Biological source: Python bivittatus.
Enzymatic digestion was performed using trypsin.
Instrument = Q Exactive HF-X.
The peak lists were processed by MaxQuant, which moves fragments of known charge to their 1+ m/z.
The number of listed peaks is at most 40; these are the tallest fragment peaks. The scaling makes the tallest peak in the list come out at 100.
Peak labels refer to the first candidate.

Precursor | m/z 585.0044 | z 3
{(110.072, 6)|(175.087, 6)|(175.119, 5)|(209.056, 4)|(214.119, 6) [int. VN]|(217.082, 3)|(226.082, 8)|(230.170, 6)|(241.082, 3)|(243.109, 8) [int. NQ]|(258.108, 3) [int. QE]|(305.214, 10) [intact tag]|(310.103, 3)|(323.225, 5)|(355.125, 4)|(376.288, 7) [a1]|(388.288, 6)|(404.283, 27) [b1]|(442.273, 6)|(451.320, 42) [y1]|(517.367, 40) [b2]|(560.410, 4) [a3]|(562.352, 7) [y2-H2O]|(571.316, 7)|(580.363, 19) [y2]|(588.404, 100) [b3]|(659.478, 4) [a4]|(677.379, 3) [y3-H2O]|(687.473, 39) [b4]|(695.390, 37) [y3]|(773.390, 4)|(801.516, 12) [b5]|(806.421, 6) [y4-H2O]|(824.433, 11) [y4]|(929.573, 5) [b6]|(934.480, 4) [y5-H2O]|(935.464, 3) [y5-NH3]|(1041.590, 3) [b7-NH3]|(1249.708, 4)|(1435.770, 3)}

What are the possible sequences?
[TMTpro]-VLAVNQEN[Deamidated]EK[TMTpro]
Confidence: secure

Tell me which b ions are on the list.
b1, b2, b3, b4, b5 and b6.

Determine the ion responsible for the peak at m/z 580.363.
The signal at m/z 580.363 is annotated y2: the last 2 residues (EK), charge 1+.